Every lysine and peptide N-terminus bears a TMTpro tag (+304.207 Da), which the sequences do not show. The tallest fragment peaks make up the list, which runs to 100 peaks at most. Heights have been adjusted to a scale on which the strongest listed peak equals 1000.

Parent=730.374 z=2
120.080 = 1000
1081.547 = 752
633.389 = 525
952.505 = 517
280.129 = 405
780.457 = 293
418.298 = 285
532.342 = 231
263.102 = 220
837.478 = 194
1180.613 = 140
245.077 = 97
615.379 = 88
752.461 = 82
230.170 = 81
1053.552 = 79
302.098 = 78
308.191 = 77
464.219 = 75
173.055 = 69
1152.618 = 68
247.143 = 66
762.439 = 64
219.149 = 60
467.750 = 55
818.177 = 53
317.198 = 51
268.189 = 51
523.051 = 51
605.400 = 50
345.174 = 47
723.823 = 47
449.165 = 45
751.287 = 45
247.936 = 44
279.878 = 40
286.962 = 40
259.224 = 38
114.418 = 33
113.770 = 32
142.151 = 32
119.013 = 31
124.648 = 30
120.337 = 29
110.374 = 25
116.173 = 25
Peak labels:
120.08: imm F
1081.55: b7
633.39: b3
952.51: b6
280.13: y2
780.46: b4
418.30: b1
532.34: b2
263.10: y2-NH3
837.48: b5
1180.61: b8
245.08: int DE
615.38: b3-H2O
752.46: a4
1053.55: a7
302.10: int GDE
173.06: int GD
1152.62: a8
247.14: int VF
219.15: int VF-CO
605.40: a3
449.17: int FGDE
Assignment: LNTFGDEVFN
ID confidence: high, 99%
PTMs: only the fixed ones
Elemental formula: C60[13C]7H99N13[15N]2O21
Monoisotopic mass: 1458.7315 Da
Source protein: Laminin subunit gamma-1 (Lamc1, P02468)
Location: 254-263
Specificity: one end was not made by the enzyme

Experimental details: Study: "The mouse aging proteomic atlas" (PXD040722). Organism of origin: Mus musculus. Recorded for this sample: strain: C57BL/6J; genotype: wild type; mixed in run: ages 6, 15, 24 and 30 months. The digesting enzyme was trypsin. Acquisition was done on Orbitrap Fusion Lumos.